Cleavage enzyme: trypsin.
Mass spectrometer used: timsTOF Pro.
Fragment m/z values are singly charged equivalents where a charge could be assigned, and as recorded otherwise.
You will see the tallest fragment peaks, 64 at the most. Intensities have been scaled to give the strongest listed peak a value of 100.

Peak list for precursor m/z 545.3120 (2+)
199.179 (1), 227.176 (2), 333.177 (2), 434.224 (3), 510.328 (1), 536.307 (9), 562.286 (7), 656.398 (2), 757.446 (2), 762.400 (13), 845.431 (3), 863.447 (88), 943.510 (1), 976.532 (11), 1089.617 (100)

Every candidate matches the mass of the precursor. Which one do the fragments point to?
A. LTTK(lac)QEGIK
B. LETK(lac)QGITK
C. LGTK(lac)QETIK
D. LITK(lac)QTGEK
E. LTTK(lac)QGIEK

The answer is D. Matched ions (b and y): 2 for A, 2 for B, 2 for C, 10 for D and 2 for E.

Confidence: high
Peak labels: 1089.62 (prec) | 863.45 (y7) | 762.40 (y6) | 976.53 (y8) | 536.31 (prec-H2O++) | 562.29 (y5) | 434.22 (y4) | 845.43 (y7-H2O) | 757.45 (b6) | 227.18 (b2) | 656.40 (b5) | 333.18 (y3) | 943.51 (b8) | 510.33 (b4-H2O) | 199.18 (a2)